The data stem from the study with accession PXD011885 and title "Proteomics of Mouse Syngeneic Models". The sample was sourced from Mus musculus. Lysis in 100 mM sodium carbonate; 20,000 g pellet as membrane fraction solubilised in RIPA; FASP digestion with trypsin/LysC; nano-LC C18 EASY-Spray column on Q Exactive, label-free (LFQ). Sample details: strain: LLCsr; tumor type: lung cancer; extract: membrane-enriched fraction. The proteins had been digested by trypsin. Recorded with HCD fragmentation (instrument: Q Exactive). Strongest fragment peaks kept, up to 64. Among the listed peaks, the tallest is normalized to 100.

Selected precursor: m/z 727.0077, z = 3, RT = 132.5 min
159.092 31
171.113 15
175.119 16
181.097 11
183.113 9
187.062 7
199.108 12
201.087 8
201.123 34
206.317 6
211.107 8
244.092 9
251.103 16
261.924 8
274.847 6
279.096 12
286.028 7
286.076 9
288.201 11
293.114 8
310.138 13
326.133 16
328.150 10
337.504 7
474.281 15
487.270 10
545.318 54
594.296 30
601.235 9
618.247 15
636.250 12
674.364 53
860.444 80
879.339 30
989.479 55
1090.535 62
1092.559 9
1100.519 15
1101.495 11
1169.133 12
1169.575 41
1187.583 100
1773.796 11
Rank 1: EVDYEAGDIPTEWEAWIR, 0.99
Modified residues: none | Formula: C99H139N23O33 | Calculated monoisotopic mass: 2177.9906 Da | Precursor mass error: +4.9 ppm | Bond coverage: 11 of 17 | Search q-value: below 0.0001
Peak annotations: 175.119 = y1, 288.201 = y2, 474.281 = y3, 545.318 = y4, 674.364 = y5, 860.444 = y6, 989.479 = y7, 1090.535 = y8, 1187.583 = y9, 594.296 = y9^2+, 636.250 = b5, 879.339 = b8, 1169.575 = y9-H2O, 211.107 = b2-H2O, 326.133 = b3-H2O, 618.247 = b5-H2O, 201.123 = a2, 171.113 = int(PT-CO), 181.097 = int(PT-H2O), 199.108 = int(PT), 201.087 = int(EA), 244.092 = int(AGD), 251.103 = int(DY-CO), 279.096 = int(DY), 293.114 = int(YE), 310.138 = int(PTE-H2O), 328.150 = int(PTE), 159.092 = imm. W